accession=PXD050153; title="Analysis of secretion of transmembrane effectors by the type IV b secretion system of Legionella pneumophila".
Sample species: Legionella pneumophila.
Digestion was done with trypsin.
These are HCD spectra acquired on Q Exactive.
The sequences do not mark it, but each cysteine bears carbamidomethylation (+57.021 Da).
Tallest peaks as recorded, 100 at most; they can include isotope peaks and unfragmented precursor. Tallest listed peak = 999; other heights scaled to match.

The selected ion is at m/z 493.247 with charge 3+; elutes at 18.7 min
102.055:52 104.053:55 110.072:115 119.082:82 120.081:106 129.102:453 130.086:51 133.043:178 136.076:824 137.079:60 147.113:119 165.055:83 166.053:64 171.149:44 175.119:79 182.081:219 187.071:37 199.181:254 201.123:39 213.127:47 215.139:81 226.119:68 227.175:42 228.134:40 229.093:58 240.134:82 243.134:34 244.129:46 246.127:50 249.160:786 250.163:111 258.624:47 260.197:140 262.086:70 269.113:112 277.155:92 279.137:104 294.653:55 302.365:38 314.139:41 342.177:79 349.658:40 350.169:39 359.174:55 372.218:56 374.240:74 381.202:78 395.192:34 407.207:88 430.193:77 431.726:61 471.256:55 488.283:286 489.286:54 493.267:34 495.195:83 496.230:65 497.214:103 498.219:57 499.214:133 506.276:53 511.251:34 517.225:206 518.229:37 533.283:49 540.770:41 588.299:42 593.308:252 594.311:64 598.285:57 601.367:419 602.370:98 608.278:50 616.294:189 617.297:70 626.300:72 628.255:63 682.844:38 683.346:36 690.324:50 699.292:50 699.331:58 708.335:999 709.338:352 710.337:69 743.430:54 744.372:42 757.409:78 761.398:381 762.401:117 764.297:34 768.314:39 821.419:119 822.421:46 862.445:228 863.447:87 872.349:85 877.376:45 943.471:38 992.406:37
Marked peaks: 147.113 = y1 +K, 260.197 = y2 +L, 374.240 = y3 +N, 488.283 = y4 +N, 601.367 = y5 +L, 761.398 = y6 +C, 381.202 = y6^2, 862.445 = y7 +T, 431.726 = y7^2, 244.129 = b2 +DK, 430.193 = b4 +GE, 517.225 = b5 +S, 616.294 = b6 +V, 359.174 = b7^2 +T, 877.376 = b8 +C, 129.102 = y1-18, 130.086 = y1-17, 471.256 = y4-17, 744.372 = y6-17, 226.119 = b2-18, 499.214 = b5-18, 598.285 = b6-18, 699.331 = b7-18, 350.169 = b7-18^2, 588.299 = a6, 342.177 = internal-LNN, 102.055 = immonium E, 133.043 = immonium C(cam), 489.286 = y4 iso1, 518.229 = b5 iso1, 602.370 = y5 iso1, 617.297 = b6 iso1, 762.401 = y6 iso1, 863.447 = y7 iso1
Candidate: DKGESVTCLNNLK [0.90]
Modifications: only the fixed ones | Molecular formula: C60H104N18O23S | Share of listed intensity explained: 36%